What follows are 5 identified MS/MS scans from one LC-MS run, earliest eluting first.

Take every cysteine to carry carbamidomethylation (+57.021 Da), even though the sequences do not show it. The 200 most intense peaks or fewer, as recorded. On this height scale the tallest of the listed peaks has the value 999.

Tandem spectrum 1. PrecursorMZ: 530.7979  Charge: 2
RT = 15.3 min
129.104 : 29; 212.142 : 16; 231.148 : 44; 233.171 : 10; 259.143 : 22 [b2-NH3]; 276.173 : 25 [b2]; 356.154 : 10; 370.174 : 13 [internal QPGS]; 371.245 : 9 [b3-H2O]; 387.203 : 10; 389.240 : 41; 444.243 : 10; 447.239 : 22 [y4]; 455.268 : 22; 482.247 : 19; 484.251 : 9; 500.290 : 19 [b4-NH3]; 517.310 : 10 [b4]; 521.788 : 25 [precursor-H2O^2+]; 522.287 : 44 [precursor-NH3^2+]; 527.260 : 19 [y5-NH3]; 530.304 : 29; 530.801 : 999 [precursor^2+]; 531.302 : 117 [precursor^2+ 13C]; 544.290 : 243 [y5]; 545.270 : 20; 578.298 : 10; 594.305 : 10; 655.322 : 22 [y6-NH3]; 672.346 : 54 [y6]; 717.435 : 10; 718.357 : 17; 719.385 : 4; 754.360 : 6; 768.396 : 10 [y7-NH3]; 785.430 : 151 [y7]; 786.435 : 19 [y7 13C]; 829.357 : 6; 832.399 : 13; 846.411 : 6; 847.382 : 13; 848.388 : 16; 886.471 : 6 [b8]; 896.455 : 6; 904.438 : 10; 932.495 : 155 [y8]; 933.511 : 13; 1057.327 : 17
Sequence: KFLQPGSQR
Conf.: almost certain
Residues the ladder does not order: G6-Q8

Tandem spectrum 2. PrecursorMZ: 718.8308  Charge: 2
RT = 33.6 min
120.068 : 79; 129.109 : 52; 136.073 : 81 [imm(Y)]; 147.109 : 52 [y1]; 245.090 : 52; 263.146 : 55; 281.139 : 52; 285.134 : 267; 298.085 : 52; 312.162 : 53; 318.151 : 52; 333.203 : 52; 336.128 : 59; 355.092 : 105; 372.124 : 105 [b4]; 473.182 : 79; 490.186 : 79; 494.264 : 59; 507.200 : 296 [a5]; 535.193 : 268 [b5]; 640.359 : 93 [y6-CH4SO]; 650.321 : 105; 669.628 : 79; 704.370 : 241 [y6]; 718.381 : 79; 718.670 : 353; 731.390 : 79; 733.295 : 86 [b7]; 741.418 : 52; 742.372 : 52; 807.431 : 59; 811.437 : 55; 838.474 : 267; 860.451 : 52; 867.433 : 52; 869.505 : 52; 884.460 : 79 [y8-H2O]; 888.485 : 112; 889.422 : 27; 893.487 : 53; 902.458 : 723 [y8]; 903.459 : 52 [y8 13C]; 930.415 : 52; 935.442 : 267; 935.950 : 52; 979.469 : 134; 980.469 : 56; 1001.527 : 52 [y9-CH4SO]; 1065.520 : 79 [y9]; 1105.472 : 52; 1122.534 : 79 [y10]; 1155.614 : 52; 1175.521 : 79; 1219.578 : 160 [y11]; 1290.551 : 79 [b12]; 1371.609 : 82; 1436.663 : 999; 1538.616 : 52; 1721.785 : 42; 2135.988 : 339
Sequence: CGPGYPTPLEAM[Oxidation]K
Conf.: highly likely
Residues the ladder does not order: C1-G2, P6-T7, P8-M12

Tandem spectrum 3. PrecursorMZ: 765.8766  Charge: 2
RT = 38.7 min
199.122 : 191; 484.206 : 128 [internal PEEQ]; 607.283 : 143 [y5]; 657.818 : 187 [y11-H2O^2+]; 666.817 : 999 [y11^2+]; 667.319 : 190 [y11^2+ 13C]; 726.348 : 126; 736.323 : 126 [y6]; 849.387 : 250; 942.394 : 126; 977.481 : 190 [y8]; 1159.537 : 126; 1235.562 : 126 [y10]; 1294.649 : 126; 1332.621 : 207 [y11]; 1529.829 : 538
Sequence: VVPEEQLEAETMR
Conf.: highly likely
Residues the ladder does not order: Q6-L7, A9-R13

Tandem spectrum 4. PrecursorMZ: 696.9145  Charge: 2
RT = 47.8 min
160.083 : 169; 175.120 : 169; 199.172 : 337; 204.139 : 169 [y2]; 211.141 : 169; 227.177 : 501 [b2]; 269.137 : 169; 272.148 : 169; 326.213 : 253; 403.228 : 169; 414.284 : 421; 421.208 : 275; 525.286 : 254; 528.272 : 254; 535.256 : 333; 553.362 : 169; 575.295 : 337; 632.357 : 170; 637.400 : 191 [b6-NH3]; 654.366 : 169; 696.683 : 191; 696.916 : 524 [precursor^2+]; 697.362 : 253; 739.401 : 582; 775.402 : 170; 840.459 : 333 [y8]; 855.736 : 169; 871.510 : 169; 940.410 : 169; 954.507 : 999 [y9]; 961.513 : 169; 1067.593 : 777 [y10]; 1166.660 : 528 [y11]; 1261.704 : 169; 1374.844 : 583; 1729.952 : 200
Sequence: ILVLNTPNNPLGK
Conf.: highly likely
Residues the ladder does not order: T6-L11, G12-K13

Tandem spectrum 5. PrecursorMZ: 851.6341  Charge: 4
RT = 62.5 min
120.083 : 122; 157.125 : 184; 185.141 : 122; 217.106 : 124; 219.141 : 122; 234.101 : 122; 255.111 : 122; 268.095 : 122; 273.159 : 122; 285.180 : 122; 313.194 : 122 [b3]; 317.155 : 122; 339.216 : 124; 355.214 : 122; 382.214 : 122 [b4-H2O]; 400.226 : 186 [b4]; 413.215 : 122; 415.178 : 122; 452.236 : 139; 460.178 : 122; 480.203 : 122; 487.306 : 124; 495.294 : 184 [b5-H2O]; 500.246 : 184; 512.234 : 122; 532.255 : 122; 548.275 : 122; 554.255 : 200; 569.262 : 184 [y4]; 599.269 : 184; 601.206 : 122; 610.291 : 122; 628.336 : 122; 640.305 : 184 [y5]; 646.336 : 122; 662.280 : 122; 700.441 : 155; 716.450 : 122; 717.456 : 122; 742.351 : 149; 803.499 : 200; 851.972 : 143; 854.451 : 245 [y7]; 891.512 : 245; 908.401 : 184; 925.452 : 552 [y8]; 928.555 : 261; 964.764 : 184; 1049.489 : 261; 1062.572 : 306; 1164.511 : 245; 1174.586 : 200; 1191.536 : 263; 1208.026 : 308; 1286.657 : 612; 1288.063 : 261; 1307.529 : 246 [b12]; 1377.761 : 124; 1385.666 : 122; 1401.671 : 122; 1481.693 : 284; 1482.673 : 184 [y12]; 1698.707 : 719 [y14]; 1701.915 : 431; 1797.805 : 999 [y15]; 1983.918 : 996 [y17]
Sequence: AIQSLTDTCSDDLSVVTDCMEHALTACHPR
Conf.: highly likely
Residues the ladder does not order: A1-Q3, L5-D12, S14-V15, T17-D18, C19-H22, L24-T25, C27-R30

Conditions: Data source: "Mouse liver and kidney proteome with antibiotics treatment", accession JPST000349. The biological source of the sample is Mus musculus. The study asks how dysbiosis (altered gut flora, for example after antibiotic treatment) changes protein levels in mouse liver and kidney, focusing on drug-metabolizing enzymes and transporters relevant to pharmacokinetics. Sample details: material: liver. The proteins were cleaved with trypsin. Instrument used: TripleTOF 5600.